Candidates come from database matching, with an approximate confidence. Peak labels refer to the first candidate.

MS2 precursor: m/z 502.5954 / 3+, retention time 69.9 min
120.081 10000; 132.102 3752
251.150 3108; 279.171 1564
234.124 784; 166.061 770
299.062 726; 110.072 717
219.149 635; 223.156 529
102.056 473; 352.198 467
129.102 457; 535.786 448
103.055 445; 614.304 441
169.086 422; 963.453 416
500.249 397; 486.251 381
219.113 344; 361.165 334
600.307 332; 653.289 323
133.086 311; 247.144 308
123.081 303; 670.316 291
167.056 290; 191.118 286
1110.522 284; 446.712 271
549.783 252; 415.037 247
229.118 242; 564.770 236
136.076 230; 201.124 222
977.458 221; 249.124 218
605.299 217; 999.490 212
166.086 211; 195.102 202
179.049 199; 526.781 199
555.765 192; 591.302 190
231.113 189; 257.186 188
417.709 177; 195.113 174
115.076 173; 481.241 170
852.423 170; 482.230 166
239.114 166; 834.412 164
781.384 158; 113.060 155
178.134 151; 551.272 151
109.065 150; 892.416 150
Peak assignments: imm. F (120.081) | y1 (132.102) | b2 (251.150) | y2 (279.171) | imm. H (110.072) | FV-CO internal (219.149) | a2 (223.156) | imm. E (102.056) | b3 (352.198) | b11++ (614.304) | b9++ (500.249) | AF internal (219.113) | b6 (653.289) | FV internal (247.144) | AF-CO internal (191.118) | b10++ (549.783) | VE internal (229.118) | VE-CO internal (201.124) | b11-H2O++ (605.299) | b9 (999.490) | b8-H2O++ (417.709) | b4 (481.241) | b8 (852.423) | HT internal (239.114) | b8-H2O (834.412) | b7 (781.384)
Top hit: LHTEGDKAFVEFL
Conf.: 99%
Modified residues: none | Molecular formula: C70H104N16O21 | Theoretical neutral mass: 1504.7562 Da | Explained intensity: 69% | Bonds covered: 10 of 12 | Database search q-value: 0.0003 | Species: Mus musculus | Precursor neutral mass: 1504.764 Da | Order not shown by the fragments: L1-H2, G5-D6

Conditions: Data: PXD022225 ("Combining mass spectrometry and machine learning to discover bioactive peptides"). The sample was sourced from Mus musculus. The sample: material: brain; strain: C57BL/KS; genotype: Lepr db/+; health: lean control; time: age 15 weeks. Digestion protocol: none (no protease). Note that fragmentation was by HCD.